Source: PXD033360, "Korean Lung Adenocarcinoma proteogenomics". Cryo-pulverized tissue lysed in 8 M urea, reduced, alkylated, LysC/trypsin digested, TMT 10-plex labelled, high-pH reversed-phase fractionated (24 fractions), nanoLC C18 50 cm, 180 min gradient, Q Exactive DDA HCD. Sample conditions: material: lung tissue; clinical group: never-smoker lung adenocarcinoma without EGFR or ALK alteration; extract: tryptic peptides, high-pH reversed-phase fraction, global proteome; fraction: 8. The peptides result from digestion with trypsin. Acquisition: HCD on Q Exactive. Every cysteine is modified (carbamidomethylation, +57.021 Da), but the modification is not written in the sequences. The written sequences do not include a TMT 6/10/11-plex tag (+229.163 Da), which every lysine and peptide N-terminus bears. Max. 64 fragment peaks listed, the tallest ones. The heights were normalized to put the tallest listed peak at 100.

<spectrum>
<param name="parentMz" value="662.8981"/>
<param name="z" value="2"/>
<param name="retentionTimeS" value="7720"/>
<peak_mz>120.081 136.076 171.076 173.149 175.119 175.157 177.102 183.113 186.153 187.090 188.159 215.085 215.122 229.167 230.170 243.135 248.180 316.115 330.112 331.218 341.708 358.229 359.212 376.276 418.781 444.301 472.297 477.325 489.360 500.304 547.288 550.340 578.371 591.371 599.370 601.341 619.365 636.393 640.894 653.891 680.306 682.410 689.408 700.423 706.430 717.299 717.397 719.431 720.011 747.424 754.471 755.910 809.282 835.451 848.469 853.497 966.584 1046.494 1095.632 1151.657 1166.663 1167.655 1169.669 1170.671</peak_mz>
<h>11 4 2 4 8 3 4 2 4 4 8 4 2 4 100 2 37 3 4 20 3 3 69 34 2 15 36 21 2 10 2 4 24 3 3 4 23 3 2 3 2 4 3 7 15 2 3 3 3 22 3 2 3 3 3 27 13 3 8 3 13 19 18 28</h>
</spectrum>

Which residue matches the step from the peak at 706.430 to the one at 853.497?
The match is phenylalanine (F): gap 147.067, residue mass 147.068.

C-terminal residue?
The residue is lysine (K).

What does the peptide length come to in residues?
Length: 7 residues.

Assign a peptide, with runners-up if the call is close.
EIFQTTK 99%

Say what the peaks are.
120.08  F immonium
230.17  intact tag
331.22  a1
359.21  b1
376.28  y1
444.30  a2
472.30  b2
477.33  y2
578.37  y3
591.37  a3
619.37  b3
653.89  precursor-H2O^2
689.41  y4-NH3
706.43  y4
719.43  a4
747.42  b4
848.47  b5
853.50  y5
966.58  y6

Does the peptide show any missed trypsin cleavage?
None present.